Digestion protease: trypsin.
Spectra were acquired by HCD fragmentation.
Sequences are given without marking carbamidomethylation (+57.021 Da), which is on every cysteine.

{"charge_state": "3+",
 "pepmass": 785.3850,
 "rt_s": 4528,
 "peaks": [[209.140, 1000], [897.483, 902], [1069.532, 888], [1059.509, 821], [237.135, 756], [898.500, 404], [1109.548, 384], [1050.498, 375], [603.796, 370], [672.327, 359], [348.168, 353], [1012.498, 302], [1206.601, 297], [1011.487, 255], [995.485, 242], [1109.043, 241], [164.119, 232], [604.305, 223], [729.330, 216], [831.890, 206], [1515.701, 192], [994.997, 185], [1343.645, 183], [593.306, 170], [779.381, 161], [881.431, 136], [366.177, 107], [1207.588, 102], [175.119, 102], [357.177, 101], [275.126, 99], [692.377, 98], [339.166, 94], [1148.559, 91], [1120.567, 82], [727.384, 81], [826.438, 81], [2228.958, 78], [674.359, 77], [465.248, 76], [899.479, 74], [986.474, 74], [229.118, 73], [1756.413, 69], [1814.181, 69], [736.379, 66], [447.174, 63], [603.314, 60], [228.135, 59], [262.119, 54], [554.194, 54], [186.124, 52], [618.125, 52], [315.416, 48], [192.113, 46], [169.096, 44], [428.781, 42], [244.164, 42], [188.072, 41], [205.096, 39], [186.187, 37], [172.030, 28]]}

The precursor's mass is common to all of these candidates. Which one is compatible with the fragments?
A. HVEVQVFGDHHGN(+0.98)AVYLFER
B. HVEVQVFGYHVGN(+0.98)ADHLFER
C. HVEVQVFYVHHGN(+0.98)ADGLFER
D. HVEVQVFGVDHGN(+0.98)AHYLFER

A, that is, HVEVQVFGDHHGN(+0.98)AVYLFER. The b and y ion matches total 24 for A, 12 for B, 12 for C and 14 for D.

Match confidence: confident, 99%
Ions assigned: 209.140 a2, 897.483 y7, 1069.532 y9, 1059.509 y18^2, 237.135 b2, 1109.548 y19^2 13C, 1050.498 y18-18^2, 603.796 y10^2, 672.327 y11^2, 348.168 b3-18, 1012.498 y8, 1206.601 y10, 1011.487 b9, 995.485 y8-17, 1109.043 y19^2, 729.330 b13^2, 831.890 y14^2, 1515.701 y13, 994.997 y17^2, 1343.645 y11, 593.306 b5, 779.381 p-18^3, 881.431 y15^2, 366.177 b3, 175.119 y1, 357.177 int(EVQ), 275.126 int(HH), 692.377 b6, 339.166 int(EVQ-18), 1148.559 b10, 727.384 y5, 826.438 y6, 674.359 b6-18, 465.248 b4, 986.474 y17-17^2, 229.118 int(VE), 447.174 int(GDHH), 228.135 int(VQ), 205.096 int(FG)